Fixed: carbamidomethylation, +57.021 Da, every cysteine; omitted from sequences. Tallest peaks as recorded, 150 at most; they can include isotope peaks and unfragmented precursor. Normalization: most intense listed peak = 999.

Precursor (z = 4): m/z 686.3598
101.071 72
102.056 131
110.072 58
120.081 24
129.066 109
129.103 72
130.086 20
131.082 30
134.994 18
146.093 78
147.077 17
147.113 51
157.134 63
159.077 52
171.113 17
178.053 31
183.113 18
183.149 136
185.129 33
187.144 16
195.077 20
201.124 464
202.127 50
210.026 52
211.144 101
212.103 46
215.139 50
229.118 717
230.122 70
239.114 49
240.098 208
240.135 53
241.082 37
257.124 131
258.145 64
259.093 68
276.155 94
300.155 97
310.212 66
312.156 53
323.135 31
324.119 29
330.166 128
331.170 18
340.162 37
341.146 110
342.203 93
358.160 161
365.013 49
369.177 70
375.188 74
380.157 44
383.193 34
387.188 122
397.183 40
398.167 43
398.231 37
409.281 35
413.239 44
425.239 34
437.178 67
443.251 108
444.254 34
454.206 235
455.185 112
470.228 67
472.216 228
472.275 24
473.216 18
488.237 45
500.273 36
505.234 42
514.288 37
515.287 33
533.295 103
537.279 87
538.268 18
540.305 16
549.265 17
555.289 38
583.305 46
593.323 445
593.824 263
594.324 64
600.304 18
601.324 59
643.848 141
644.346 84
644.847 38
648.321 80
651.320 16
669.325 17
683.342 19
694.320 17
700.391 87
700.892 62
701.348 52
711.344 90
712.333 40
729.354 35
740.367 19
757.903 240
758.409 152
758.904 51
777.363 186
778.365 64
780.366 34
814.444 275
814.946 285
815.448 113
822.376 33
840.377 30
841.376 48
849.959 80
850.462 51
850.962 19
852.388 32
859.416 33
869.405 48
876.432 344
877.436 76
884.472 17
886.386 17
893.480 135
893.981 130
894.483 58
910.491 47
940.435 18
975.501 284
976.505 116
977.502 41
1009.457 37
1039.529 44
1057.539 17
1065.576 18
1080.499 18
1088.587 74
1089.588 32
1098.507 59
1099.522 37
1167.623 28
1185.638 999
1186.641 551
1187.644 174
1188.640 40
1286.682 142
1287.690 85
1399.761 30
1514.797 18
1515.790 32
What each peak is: imm E = 102.056, y1-18 = 129.103, y1-17 = 130.086, int(SA-28) = 131.082, y1 = 147.113, int(AI-28) = 157.134, int(SA) = 159.077, int(PI-28) = 183.149, int(AI) = 185.129, int(LT-28) = 187.144, int(VE-28) = 201.124, int(VE-28)+i = 202.127, int(PI) = 211.144, int(LT) = 215.139, int(VE) = 229.118, int(VE)+i = 230.122, int(EE-18) = 241.082, y2-18 = 258.145, int(EE) = 259.093, y2 = 276.155, int(AID) = 300.155, int(PIV) = 310.212, int(DLT-18) = 312.156, int(DLT) = 330.166, int(DLT)+i = 331.170, int(IDL) = 342.203, int(VEE) = 358.160, y3-18 = 387.188, int(PIVV) = 409.281, int(AIDL) = 413.239, int(IDLT) = 443.251, int(IDLT)+i = 444.254, y4 = 533.295, y10^2 = 593.323, y10^2+i = 593.824, y10^2+2i = 594.324, y11^2 = 643.848, y11^2+i = 644.346, y11^2+2i = 644.847, y5 = 648.321, y12^2 = 700.391, y12^2+i = 700.892, y13^2 = 757.903, y13^2+i = 758.409, y13^2+2i = 758.904, y6 = 777.363, y6+i = 778.365, y14^2 = 814.444, y14^2+i = 814.946, y14^2+2i = 815.448, y15^2 = 849.959, y15^2+i = 850.462, y15^2+2i = 850.962, y7 = 876.432, y7+i = 877.436, b16^2 = 884.472, y16^2 = 893.480, y16^2+i = 893.981, y16^2+2i = 894.483, y8 = 975.501, y8+i = 976.505, y8+2i = 977.502, y9 = 1088.587, y9+i = 1089.588, y10-18 = 1167.623, y10 = 1185.638, y10+i = 1186.641, y10+2i = 1187.644, y10+3i = 1188.640, y11 = 1286.682, y11+i = 1287.690, y12 = 1399.761, y13 = 1514.797, y13+i = 1515.790
First choice: DVEKVEEKSAIDLTPIVVEDKEEK [0.90]
Elemental formula: C119H200N28O45
Calculated mass: 2741.4222 Da
Precursor mass error: -4.4 ppm
Explained intensity: 72%
Protein's organism: Homo sapiens
Observed mass: 2741.410 Da

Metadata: Source organism: Homo sapiens. The data were collected using HCD fragmentation.